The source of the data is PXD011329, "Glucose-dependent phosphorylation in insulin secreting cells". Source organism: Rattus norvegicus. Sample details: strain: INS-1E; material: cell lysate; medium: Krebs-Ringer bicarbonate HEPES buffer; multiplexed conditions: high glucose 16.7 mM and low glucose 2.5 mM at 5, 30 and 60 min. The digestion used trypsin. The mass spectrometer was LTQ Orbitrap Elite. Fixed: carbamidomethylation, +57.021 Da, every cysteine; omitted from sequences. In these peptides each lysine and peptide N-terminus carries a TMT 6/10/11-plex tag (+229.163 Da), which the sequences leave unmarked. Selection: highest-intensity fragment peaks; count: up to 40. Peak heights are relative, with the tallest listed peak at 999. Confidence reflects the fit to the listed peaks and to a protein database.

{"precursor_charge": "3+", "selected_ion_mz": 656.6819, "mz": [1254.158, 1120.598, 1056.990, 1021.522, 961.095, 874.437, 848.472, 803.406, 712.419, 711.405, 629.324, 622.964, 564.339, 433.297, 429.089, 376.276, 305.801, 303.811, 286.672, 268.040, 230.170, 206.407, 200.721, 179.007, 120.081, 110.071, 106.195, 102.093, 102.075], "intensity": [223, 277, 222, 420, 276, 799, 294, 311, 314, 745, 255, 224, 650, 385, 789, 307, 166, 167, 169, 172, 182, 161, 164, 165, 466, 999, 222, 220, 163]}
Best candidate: SDLEEAFVHFMGK - 99%
Modifications: only the fixed ones | Formula: C84[13C]8H140N18[15N]2O25S | Theoretical neutral mass: 1967.0228 Da | Precursor error: +0.5 ppm | Backbone bonds with an ion: 8 of 12 | Protein match: ADP-dependent glucokinase (Adpgk, G3V784) | Position in protein: 113-125 | Protein's organism: Rattus norvegicus | Observed mass: 1967.024 Da | Order not fixed by the main ion series: S1-E5
Peak identities: y1+ +K at 376.276 | y2+ +G at 433.297 | y3+ +M at 564.339 | y4+ +F at 711.405 | y5+ +H at 848.472 | b5+ at 803.406 | b6+ +A at 874.437 | b7+ +F at 1021.522 | b9++ +VH at 629.324 | H immonium at 110.071 | F immonium at 120.081 | cleaved tag at 230.170